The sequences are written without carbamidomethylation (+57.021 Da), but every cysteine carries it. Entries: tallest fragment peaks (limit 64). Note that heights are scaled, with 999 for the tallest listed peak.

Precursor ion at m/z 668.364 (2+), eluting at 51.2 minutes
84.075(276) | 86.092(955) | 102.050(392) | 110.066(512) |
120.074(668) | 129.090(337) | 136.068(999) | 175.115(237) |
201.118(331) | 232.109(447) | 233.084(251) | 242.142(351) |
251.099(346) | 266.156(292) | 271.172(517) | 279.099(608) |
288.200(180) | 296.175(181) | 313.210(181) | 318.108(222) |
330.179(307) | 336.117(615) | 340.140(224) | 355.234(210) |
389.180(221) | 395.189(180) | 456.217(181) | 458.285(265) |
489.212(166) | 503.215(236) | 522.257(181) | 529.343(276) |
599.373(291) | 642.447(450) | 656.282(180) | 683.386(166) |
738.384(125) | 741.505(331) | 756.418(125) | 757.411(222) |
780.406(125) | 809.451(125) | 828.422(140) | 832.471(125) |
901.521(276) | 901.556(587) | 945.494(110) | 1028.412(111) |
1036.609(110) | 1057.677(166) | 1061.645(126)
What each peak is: y1 +R (175.115), y2 +I (288.200), y5 +GAI (529.343), y6 +L (642.447), y7 +V (741.505), y8 +C (901.521), b2 +YD (279.099), b3 +G (336.117), y2-NH3 (271.172), y6-NH3^2 (313.210), b3-H2O (318.108), a2 (251.099), internal LGAI (355.234)
Matches:
1. YDGVCVLGAIIR | 99%
Formula: C59H98N16O17S; Matched intensity: 29%; Cleavages seen: 8 of 11; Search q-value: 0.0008; Protein: 6,7-dimethyl-8-ribityllumazine synthase (ribH, O24854); Organism: Helicobacter pylori; Measured neutral mass: 1334.713 Da

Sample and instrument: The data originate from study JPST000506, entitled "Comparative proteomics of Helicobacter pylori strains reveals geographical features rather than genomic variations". Digestion enzyme: trypsin.